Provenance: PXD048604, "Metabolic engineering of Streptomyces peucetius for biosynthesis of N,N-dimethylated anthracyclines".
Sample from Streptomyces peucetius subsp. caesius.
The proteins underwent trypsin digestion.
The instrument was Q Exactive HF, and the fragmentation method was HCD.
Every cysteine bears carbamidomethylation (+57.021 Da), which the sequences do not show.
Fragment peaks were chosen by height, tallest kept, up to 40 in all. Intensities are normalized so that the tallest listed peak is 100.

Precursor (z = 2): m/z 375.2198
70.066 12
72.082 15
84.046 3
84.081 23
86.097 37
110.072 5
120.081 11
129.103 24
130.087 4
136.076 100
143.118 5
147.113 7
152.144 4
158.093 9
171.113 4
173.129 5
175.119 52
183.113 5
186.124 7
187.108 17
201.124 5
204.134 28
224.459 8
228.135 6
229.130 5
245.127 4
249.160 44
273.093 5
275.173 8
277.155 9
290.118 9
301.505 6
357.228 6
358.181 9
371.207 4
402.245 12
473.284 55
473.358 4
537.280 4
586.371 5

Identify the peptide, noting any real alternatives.
YLAGVAR (strong)

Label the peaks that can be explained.
136.08 is Imm-Y; 473.28 is y5; 175.12 is y1; 249.16 is a2; 86.10 is Imm-L/I; 72.08 is Imm-V; 402.25 is y4; 277.16 is b2; 158.09 is y1-NH3; 228.14 is int(AGV); 229.13 is y2-NH3; 586.37 is y6; 143.12 is int(VA-CO); 171.11 is int(VA)

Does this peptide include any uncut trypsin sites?
Zero missed sites.

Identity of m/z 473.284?
The peak at m/z 473.284 is y5: the last 5 residues (AGVAR), charge 1+.